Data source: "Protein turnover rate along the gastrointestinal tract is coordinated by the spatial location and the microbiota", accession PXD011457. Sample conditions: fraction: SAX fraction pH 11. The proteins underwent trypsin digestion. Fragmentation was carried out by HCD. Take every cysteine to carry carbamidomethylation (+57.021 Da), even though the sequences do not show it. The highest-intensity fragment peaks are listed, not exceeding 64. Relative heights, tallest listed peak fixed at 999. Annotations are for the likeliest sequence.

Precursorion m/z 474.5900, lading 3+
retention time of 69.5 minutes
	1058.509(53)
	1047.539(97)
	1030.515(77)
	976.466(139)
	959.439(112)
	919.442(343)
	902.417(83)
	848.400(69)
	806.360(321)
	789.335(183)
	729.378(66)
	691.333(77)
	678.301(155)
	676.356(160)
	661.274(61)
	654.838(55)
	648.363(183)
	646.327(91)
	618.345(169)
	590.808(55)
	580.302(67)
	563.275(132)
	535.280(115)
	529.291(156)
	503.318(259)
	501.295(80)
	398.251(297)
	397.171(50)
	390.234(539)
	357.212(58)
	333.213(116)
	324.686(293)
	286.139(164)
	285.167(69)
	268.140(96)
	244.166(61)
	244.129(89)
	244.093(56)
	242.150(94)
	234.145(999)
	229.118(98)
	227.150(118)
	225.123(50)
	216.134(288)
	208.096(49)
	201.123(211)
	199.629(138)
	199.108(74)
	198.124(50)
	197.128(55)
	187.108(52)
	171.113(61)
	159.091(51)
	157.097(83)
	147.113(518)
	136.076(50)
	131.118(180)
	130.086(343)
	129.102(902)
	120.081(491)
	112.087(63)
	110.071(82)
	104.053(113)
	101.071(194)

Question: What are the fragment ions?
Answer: 147.113: y1 +K; 234.145: y2 +S; 333.213: y3 +V; 390.234: y4 +G; 503.318: y5 +I; 618.345: y6 +D; 590.808: y10^2; 654.838: y11^2 +Q; 242.150: b2 +LQ; 398.251: b3 +R; 199.629: b3^2; 529.291: b4 +M; 676.356: b5 +F; 919.442: b7 +QD; 129.102: y1-H2O; 130.086: y1-NH3; 216.134: y2-H2O; 187.108: y4-NH3^2; 729.378: y7-NH3; 646.327: y11-NH3^2; 225.123: b2-NH3; 902.417: b7-NH3; 501.295: a4; 648.363: a5; 157.097: int. GV; 171.113: int. IG; 201.123: int. DI-CO; 229.118: int. DI; 244.093: int. QD; 244.129: int. GVS; 285.167: int. QR; 286.139: int. DIG; 357.212: int. IGVS; 563.275: int. QRMF; 101.071: imm. Q; 104.053: imm. M; 112.087: imm. R-NH3; 120.081: imm. F

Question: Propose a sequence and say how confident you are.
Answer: LQRMFQDIGVSK
Reliability: firm

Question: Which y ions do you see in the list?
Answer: y1, y2, y3, y4, y5, y6, y10 and y11.

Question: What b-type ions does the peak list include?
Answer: b2, b3, b4, b5 and b7.

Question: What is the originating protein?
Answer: Cullin-1 (Cul1, Q9WTX6), residues 504 to 515.